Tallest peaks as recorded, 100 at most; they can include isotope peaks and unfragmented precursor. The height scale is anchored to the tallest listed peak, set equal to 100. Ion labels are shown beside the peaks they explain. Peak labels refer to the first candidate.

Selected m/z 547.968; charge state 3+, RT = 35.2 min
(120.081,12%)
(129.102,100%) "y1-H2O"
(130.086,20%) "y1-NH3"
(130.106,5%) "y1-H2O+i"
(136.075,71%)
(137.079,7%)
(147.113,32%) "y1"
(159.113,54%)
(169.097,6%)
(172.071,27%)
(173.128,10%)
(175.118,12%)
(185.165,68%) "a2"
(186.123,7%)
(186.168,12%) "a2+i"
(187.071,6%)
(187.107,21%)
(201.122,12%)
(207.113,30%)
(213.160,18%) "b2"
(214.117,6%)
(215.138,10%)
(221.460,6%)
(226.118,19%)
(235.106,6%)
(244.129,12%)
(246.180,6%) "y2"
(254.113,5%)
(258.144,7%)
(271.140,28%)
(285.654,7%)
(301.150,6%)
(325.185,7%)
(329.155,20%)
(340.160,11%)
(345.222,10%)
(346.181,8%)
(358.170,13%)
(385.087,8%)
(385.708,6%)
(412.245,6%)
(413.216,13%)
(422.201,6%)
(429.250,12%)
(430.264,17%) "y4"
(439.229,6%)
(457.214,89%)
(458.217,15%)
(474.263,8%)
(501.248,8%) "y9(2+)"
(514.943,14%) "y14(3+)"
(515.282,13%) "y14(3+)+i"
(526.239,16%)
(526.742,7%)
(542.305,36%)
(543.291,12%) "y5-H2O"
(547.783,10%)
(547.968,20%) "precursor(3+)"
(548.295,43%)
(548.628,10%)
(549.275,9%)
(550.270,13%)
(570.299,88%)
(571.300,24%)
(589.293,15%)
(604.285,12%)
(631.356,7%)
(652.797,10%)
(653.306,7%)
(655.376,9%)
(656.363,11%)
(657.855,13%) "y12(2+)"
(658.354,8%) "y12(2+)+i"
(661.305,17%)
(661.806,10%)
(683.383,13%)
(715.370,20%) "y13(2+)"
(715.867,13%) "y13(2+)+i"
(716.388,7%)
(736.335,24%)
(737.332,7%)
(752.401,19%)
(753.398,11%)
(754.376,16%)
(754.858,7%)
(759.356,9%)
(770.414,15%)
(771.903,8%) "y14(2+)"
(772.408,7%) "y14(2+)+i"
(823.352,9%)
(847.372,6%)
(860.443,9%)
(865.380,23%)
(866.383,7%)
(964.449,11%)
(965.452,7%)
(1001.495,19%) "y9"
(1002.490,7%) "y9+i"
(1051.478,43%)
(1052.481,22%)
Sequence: VLDKGKPEDVMPSVK, probability 99%
Molecular formula: C72H124N18O23S
Calculated monoisotopic mass: 1640.8807 Da
Share of listed intensity explained: 26%
Bonds covered: 7 of 14
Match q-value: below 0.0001
Taxon: Homo sapiens

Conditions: Species sampled: Homo sapiens. Sample conditions: strain: HEK293; material: cell lysate; extract: GFP-Trap affinity pull-down. Digestion enzyme: trypsin. The mass spectrometer used was Q Exactive HF-X, with HCD as the fragmentation method.